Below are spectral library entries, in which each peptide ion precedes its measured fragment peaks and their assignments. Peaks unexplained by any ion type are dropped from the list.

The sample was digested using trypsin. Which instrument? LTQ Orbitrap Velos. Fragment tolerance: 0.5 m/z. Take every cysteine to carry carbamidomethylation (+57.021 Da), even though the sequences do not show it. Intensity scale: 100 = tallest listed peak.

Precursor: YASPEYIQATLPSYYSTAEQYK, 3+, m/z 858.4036
567.39	23	y_4
610.58	33	b_11-H2O++
638.44	14	y_5
669.09	100	y_11++
711.44	15	b_6 or b_13++
725.66	32	y_12++
739.47	13	y_6
776.25	13	y_13++
811.68	26	y_14++
824.52	26	b_7
825.55	17	b_7 M+1
826.53	29	y_7
875.73	25	y_15++
952.49	14	b_8
953.51	9	b_8 M+1
989.55	21	y_8
1023.56	9	b_9
1106.54	15	b_10-H2O
1107.54	9	b_10-H2O M+1
1126.77	14	y_19++
1214.32	15	b_21++
1237.63	43	b_11
1238.62	26	b_11 M+1
1336.58	43	y_11
1337.60	27	y_11 M+1
Confidence: 0.99

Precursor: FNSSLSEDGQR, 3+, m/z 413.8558
175.10	12	y_1
238.17	20	y_4++
244.13	8	b_2-H2O
302.56	25	y_5++
303.19	14	y_2
318.72	46	b_6++
332.14	24	b_3-NH3
346.27	69	y_6++
360.20	72	y_3
361.24	11	y_3 M+1
374.28	75	b_7-H2O++
383.32	41	b_7++
431.81	15	b_8-H2O++
436.19	11	b_4
440.79	26	b_8++
457.25	9	y_4-H2O
475.25	100	y_4
476.25	19	y_4 M+1
531.27	22	b_5-H2O
549.27	73	b_5
550.26	21	b_5 M+1
604.25	26	y_5
618.27	18	b_6-H2O
636.29	20	b_6
673.32	9	y_6-H2O
691.25	10	y_6
765.32	8	b_7
Confidence: 0.99

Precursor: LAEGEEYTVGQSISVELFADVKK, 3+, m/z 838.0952
629.37	16	b_6
668.61	15	y_12++
707.48	15	y_6
732.43	13	y_13++
761.14	100	y_14++
810.71	42	y_15++
861.24	69	y_16++
942.78	80	y_17++
992.43	14	b_9
1007.39	78	y_18++
1071.71	19	y_19++
1100.28	91	y_20++
1135.77	13	y_10
1164.75	52	y_21++
1200.27	25	y_22++
Confidence: 0.99

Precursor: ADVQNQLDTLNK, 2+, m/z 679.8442
261.16	25	y_2
374.30	21	y_3
414.32	20	b_4
475.37	62	y_4
528.43	38	b_5 or y_9-H2O++
537.50	46	y_9++
586.96	100	y_10++
590.37	100	y_5
591.42	30	y_5 M+1
656.48	57	b_6
657.56	31	b_6 M+1
703.45	72	y_6
704.43	21	y_6 M+1
752.37	32	b_7-NH3
769.44	40	b_7
831.52	42	y_7
945.53	100	y_8
946.55	51	y_8 M+1
985.54	17	b_9
1073.58	22	y_9
1081.46	17	b_10-NH3
1098.55	24	b_10
1212.60	21	b_11
Confidence: 0.99